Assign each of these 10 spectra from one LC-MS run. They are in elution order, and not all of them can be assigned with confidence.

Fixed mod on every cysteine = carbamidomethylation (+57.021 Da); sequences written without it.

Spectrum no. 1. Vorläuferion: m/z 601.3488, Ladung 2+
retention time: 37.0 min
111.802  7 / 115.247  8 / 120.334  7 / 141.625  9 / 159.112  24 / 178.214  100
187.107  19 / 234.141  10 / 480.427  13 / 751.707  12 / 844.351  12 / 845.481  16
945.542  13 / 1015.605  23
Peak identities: {"a2": 159.112, "b2": 187.107, "y2": 234.141, "y6": 845.481, "y8": 1015.605}
Assignment: SVAVQK[GG]QISK 85%
Protein match: Superkiller complex protein 3 (SKIC3, Q6PGP7); Location: 1175-1184; Order not shown by the fragments: S1-V2, A3-V4, Q5-I8, S9-K10

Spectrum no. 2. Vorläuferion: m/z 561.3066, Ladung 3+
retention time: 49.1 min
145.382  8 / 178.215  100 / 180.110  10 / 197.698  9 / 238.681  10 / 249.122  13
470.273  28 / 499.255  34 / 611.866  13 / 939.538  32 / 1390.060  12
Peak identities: {"y7²⁺": 470.273, "y10²⁺": 611.866, "y7": 939.538}
Assignment: EMAQGLLPEAKK[GG]PR 30%; alternatively EMAQGLLPEAK[GG]KPR 30%

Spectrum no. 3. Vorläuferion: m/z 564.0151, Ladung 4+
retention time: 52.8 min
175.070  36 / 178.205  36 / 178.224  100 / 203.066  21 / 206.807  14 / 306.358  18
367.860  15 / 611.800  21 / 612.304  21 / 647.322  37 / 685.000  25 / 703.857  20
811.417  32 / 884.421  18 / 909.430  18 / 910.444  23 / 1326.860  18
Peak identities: {"a2": 175.070, "b2": 203.066, "y9²⁺": 611.800, "y9²⁺ iso1": 612.304, "y10²⁺": 647.322, "y11²⁺": 703.857, "y14²⁺": 884.421, "y7": 909.430}
Assignment: DSPSVCSNLAAK[GG]HSFYNNK 90%
Protein match: Zinc finger CCCH domain-containing protein 7B (ZC3H7B, Q9UGR2); Location: 571-589; Order not shown by the fragments: D1-S2, P3-V5, C6-N8, A11-K12, H13-K19

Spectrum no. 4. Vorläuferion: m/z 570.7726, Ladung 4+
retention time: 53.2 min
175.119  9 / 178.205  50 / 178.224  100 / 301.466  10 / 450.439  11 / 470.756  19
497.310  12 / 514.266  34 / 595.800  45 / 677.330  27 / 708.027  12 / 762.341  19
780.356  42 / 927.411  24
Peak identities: {"y7²⁺": 470.756, "y8²⁺": 514.266, "y9²⁺": 595.800, "y10²⁺": 677.330, "b7-H2O": 762.341, "b7": 780.356, "b8": 927.411}
Assignment: EIHDGLDFYYSSK[GG]QHAQK 70%; alternatively EIHDGLDFYYSSKQHAQK[GG] 20%
Protein match: 60S ribosomal export protein NMD3 (NMD3, Q96D46); Location: 190-207

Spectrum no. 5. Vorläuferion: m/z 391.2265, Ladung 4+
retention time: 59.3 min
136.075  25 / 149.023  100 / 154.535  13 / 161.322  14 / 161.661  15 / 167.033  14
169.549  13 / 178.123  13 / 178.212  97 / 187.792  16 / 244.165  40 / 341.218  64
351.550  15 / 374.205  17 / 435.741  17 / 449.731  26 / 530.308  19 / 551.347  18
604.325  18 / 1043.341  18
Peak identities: {"imm(Y)": 136.075, "y2": 244.165, "y3": 341.218, "b6²⁺": 449.731, "y5": 551.347}
Assignment: NK[GG]YQIHIPLPPK 90%
Protein match: 26S proteasome regulatory subunit 7 (PSMC2, P35998); Location: 145-156; Order not shown by the fragments: N1-H6, P8-L9, P11-K12

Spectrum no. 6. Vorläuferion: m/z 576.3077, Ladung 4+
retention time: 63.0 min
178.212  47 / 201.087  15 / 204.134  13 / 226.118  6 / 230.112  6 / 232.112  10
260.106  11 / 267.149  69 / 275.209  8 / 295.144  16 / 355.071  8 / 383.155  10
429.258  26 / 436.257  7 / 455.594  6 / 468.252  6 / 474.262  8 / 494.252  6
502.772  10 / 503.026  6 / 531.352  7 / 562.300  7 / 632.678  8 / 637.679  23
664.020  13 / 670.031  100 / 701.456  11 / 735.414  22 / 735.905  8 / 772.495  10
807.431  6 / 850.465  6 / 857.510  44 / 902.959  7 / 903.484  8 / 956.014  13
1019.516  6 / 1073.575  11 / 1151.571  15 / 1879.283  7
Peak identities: {"y2": 204.134, "a2": 267.149, "b2": 295.144, "y8²⁺": 429.258, "internal-PPLQ": 436.257, "y17⁴⁺": 502.772, "y17⁴⁺ iso1": 503.026, "y16³⁺": 637.679, "y17³⁺": 670.031, "y8": 857.510, "y16²⁺": 956.014}
Assignment: FFPPLQK[GG]QESEPDKLTVGK 90%
Protein match: Zinc finger MYM-type protein 4 (ZMYM4, Q5VZL5); Location: 1425-1443; Order not shown by the fragments: P4-E11, P12-V17, G18-K19

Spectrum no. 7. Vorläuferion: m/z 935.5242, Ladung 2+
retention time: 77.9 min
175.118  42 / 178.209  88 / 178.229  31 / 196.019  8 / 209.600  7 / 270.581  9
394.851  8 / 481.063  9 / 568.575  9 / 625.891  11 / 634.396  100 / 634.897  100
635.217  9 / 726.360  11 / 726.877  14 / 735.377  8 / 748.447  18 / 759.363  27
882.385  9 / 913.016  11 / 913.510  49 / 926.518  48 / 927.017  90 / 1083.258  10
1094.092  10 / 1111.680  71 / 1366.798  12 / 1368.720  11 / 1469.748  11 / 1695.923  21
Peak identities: {"y1": 175.118, "y11-NH3²⁺": 625.891, "y11²⁺": 634.396, "y11²⁺ iso1": 634.897, "b14-NH3²⁺": 726.877, "b14²⁺": 735.377, "y13²⁺": 748.447, "b7": 759.363, "p-H2O²⁺": 926.518, "p-NH3²⁺": 927.017, "y10": 1111.680, "b13": 1368.720, "b14": 1469.748, "b16": 1695.923}
Assignment: GTSELDRPLQGTLTLLR 90%
Protein match: Ubiquitin carboxyl-terminal hydrolase 43 (USP43, Q70EL4); Location: 984-1000; Order not shown by the fragments: G1-E4, L5-D6, P8-L13

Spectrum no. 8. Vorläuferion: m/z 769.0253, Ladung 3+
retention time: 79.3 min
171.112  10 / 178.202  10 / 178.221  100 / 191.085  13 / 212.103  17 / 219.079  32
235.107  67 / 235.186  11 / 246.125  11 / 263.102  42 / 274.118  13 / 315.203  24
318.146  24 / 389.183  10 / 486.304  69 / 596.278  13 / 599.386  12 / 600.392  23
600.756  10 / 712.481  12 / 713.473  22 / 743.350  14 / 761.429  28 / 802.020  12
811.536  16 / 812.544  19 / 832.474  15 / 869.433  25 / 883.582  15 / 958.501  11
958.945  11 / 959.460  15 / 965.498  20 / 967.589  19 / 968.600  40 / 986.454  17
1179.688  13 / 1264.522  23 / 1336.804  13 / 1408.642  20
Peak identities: {"a2": 235.107, "b2": 263.102, "y3": 315.203, "internal-GPY": 318.146, "internal-AGPY": 389.183, "y6": 761.429, "y7": 832.474, "y17²⁺": 986.454, "y12": 1408.642}
Assignment: DFAGPYFVSEDNMAFGK[GG]PAK 75%; alternatively DFAGPYFVSEDNMAFGKPAK[GG] 15%
Protein match: Transmembrane protein 222 (TMEM222, Q9H0R3); Location: 85-104

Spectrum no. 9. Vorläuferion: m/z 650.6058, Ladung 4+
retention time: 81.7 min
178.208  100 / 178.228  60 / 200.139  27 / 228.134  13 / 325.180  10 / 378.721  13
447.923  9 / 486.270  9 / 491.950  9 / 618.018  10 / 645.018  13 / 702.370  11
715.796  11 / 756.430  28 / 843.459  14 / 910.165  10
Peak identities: {"a2": 200.139, "b2": 228.134, "y6²⁺": 378.721, "y3-NH3": 486.270, "y6": 756.430, "y7": 843.459}
Assignment: NIEYPVDLEISKELLSPGVK[GG]NK 50%; alternatively NIEYPVDLEISKELLSPGVKNK[GG] 5%

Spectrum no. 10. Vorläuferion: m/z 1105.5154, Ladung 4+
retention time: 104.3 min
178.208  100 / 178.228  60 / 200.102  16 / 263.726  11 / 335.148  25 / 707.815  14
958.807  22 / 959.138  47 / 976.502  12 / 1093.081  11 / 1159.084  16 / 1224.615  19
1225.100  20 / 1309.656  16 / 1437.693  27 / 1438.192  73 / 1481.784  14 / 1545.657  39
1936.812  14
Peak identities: {"b2": 200.102, "y2": 335.148, "b13²⁺": 707.815, "y24³⁺": 958.807, "y24³⁺ iso1": 959.138, "y24²⁺": 1437.693, "y24²⁺ iso1": 1438.192, "y12": 1481.784, "b14": 1545.657}
Assignment: AQVCQQAEHSFAGMPCGIMDQFISLMGQK[GG]GHALLIDCR 60%

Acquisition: Species: Homo sapiens. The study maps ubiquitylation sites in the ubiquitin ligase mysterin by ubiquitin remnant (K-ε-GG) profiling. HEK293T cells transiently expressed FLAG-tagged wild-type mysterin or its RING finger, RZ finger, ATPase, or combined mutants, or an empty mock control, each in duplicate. HEK293T lysates trypsin-digested; K-ε-GG ubiquitin remnant peptides enriched (PTMScan kit); EASY-nLC 1200 C18 120-min gradient; Orbitrap Fusion Lumos DDA, HCD 30%. The protease here was trypsin. Instrument and fragmentation method: Orbitrap Fusion Lumos, HCD.